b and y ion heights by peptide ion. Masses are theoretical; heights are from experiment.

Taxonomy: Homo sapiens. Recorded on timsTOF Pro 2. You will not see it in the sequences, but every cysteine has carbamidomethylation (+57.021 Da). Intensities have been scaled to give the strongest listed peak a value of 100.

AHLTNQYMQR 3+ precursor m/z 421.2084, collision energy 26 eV
mz[303.178]=52 (y2)
mz[322.187]=24 (b3)
mz[423.235]=35 (b4)
mz[434.218]=70 (y3)
mz[537.278]=56 (b5)
mz[544.253]=55 (b9 2+)
mz[597.281]=100 (y4)
mz[665.337]=47 (b6)
mz[828.400]=38 (b7)
mz[959.440]=44 (b8)

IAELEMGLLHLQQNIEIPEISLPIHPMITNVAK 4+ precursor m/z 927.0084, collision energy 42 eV
mz[314.171]=39 (b3)
mz[427.255]=47 (b4)
mz[532.309]=30 (y5)
mz[556.298]=42 (b5)
mz[610.839]=56 (b11 2+)
mz[667.387]=39 (y12 2+)
mz[674.868]=62 (b12 2+)
mz[687.338]=18 (b6)
mz[710.903]=52 (y13 2+)
mz[738.898]=19 (b13 2+)
mz[744.360]=38 (b7)
mz[767.445]=36 (y14 2+)
mz[776.433]=5 (y7)
mz[795.919]=47 (b14 2+)
mz[831.966]=36 (y15 2+)
mz[852.461]=47 (b15 2+)
mz[857.444]=22 (b8)
mz[873.486]=54 (y8)
mz[880.492]=100 (y16 2+)
mz[916.982]=36 (b16 2+)
mz[937.034]=24 (y17 2+)
mz[970.528]=30 (b9)
mz[973.524]=40 (b17 2+)
mz[1001.556]=44 (y18 2+)
mz[1010.545]=30 (y9)
mz[1058.098]=36 (y19 2+)
mz[1086.572]=48 (b19 2+)
mz[1115.119]=52 (y20 2+)
mz[1179.149]=44 (y21 2+)
mz[1220.671]=29 (b11)
mz[1220.682]=24 (y11)
mz[1333.766]=21 (y12)
mz[1533.882]=15 (y14)

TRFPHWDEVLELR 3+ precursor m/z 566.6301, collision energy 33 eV
mz[288.203]=36 (y2)
mz[320.172]=66 (b5 2+)
mz[405.224]=38 (b3)
mz[413.211]=52 (b6 2+)
mz[417.246]=43 (y3)
mz[470.725]=60 (b7 2+)
mz[502.277]=90 (b4)
mz[530.330]=25 (y4)
mz[535.246]=72 (b8 2+)
mz[629.398]=44 (y5)
mz[639.336]=100 (b5)
mz[641.322]=17 (b10 2+)
mz[647.333]=39 (y10 2+)
mz[705.844]=40 (b11 2+)
mz[720.867]=5 (y11 2+)
mz[758.441]=94 (y6)
mz[873.468]=78 (y7)
mz[940.442]=45 (b7)
mz[1059.547]=55 (y8)
mz[1196.606]=28 (y9)

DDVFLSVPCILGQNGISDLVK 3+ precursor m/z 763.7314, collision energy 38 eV
mz[330.130]=23 (b3)
mz[474.292]=27 (y4)
mz[477.198]=21 (b4)
mz[515.780]=38 (y10 2+)
mz[561.324]=36 (y5)
mz[572.322]=44 (y11 2+)
mz[590.282]=70 (b5)
mz[674.408]=45 (y6)
mz[677.314]=18 (b6)
mz[731.430]=12 (y7)
mz[757.406]=100 (y14 2+)
mz[776.383]=20 (b7)
mz[806.940]=50 (y15 2+)
mz[845.473]=30 (y8)
mz[850.456]=35 (y16 2+)
mz[873.435]=44 (b8)
mz[906.998]=17 (y17 2+)
mz[973.531]=12 (y9)
mz[1030.553]=38 (y10)
mz[1033.466]=18 (b9)
mz[1143.637]=23 (y11)
mz[1146.550]=21 (b10)
mz[1513.804]=18 (y14)

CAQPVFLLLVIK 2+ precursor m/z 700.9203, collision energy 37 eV
mz[360.134]=100 (b3)
mz[457.186]=25 (b4)
mz[556.255]=35 (b5)
mz[585.433]=24 (y5)
mz[698.517]=22 (y6)
mz[816.407]=52 (b7)
mz[845.586]=53 (y7)
mz[944.654]=24 (y8)
mz[1041.707]=99 (y9)

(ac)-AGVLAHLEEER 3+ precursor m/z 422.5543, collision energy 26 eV
mz[406.698]=67 (y6 2+)
mz[433.204]=45 (y3)
mz[481.751]=90 (b9 2+)
mz[498.759]=88 (y8 2+)
mz[548.293]=39 (y9 2+)
mz[576.804]=60 (y10 2+)
mz[675.331]=100 (y5)
mz[812.390]=62 (y6)
mz[883.427]=27 (y7)

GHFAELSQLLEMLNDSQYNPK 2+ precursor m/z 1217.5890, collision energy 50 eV
mz[358.208]=94 (y3)
mz[542.236]=93 (b5)
mz[742.352]=100 (b7)
mz[1078.516]=99 (y9)
mz[1096.579]=60 (b10)
mz[1469.746]=93 (b13)

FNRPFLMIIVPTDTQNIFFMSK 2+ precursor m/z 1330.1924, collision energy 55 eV
mz[365.185]=58 (y3)
mz[512.254]=39 (y4)
mz[659.322]=56 (y5)
mz[775.425]=90 (b6)
mz[906.465]=63 (b7)
mz[1115.555]=100 (y9)
mz[1231.702]=72 (b10)
mz[1328.755]=20 (b11)
mz[1331.630]=68 (y11)
mz[1428.683]=30 (y12)
mz[1544.829]=67 (b13)

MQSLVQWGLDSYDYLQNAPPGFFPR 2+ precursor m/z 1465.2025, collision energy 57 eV
mz[419.240]=68 (y3)
mz[460.222]=88 (b4)
mz[559.291]=60 (b5)
mz[566.309]=48 (y4)
mz[623.330]=71 (y5)
mz[687.349]=50 (b6)
mz[720.383]=9 (y6)
mz[817.436]=80 (y7)
mz[873.429]=69 (b7)
mz[888.473]=79 (y8)
mz[930.450]=45 (b8)
mz[1002.516]=66 (y9)
mz[1043.534]=29 (b9)
mz[1130.574]=100 (y10)
mz[1158.561]=65 (b10)

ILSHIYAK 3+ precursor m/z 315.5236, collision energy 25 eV
mz[218.150]=100 (y2)
mz[381.213]=61 (y3)
mz[451.266]=37 (b4)
mz[494.297]=18 (y4)
mz[631.356]=50 (y5)
mz[718.388]=61 (y6)